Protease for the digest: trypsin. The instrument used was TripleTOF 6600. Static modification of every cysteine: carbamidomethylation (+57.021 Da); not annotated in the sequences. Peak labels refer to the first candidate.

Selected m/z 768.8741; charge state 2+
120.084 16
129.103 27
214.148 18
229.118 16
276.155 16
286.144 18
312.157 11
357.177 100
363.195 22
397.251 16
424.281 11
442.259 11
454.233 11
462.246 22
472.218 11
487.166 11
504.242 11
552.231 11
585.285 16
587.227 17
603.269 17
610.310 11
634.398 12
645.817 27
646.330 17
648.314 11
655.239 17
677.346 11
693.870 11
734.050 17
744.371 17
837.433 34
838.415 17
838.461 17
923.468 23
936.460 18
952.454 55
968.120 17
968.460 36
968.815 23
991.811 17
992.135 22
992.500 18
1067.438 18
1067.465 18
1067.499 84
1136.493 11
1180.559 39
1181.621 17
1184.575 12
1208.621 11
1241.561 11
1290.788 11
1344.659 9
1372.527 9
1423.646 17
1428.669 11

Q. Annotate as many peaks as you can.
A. y2 (276.155); y8 (952.454); y9 (1067.465); y10 (1180.559); y12 (1423.646); b2 (229.118); b3 (357.177); b5 (585.285); y1-H2O (129.103); y11-H2O++ (645.817)

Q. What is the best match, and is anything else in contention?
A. LDQIDDPMFVSEK
Confidence: very likely, 90%

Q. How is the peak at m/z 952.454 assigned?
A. Ion y8 is the peak at m/z 952.454: the last 8 residues (DPMFVSEK), charge 1+.